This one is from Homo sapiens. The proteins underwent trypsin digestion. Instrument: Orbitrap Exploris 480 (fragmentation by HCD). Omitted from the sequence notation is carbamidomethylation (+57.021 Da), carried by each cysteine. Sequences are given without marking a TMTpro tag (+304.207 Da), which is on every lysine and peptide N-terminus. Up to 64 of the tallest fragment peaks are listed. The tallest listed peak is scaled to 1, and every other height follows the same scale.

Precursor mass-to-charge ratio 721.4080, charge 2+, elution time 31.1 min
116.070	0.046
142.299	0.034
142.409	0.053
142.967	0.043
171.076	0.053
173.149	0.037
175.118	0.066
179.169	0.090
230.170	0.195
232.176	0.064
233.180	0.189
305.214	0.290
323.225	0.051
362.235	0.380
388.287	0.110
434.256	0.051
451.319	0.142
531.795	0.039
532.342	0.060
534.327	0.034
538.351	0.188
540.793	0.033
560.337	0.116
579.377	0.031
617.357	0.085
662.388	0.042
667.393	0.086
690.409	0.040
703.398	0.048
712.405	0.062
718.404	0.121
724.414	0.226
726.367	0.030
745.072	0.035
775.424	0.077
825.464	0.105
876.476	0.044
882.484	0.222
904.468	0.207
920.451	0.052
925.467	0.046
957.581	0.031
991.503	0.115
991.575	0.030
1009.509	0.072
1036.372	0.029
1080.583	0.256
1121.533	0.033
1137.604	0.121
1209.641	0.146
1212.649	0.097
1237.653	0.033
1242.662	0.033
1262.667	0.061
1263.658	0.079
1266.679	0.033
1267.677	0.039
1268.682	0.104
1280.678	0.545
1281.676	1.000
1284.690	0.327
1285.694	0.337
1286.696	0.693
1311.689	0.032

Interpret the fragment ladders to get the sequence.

Precursor m/z 721.4080, charge 2+, neutral mass 1440.801 Da.

With water plus a proton (19.018) as the starting point, the y ladder from the C-terminus reads:
y1 451.319: +432.301 = K(+304.21)
y2 538.351: +87.032 = S
y3 667.393: +129.042 = E
y4 724.414: +57.021 = G
y5 825.464: +101.050 = T
y6 882.484: +57.020 = G
y8 1080.583: +198.099 = tentatively P + T, order unknown
MH+ minus the last y ion: 361.23 = G with the terminal +304.21

b series from the N-terminal end, starting value H+ (1.007):
b1 362.235: +361.228 = G with the terminal +304.21
b3 560.337: +198.102 = tentatively P + T, order unknown
b4 617.357: +57.020 = G
b5 718.404: +101.047 = T
b6 775.424: +57.020 = G
b7 904.468: +129.044 = E
b8 991.503: +87.035 = S
Step from the last b ion to MH+ less water: 432.30 = K(+304.21)

Partial sequence: G<gap 198.102>GTGESK.

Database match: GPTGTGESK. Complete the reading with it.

Gap 198.102 -> PT (198.100)
Whole peptide: calculated 1440.807 Da, measured 1440.801.

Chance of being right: 99%
Peak annotations: 362.235 (b1); 305.214 (cleaved tag); 1080.583 (y8); 724.414 (y4); 882.484 (y6); 904.468 (b7); 538.351 (y2); 451.319 (y1); 718.404 (b5); 560.337 (b3); 991.503 (b8); 825.464 (y5); 667.393 (y3); 617.357 (b4); 775.424 (b6); 712.405 (precursor-H2O++); 532.342 (a3); 876.476 (a7); 690.409 (a5); 531.795 (y8-H2O++); 540.793 (y8++)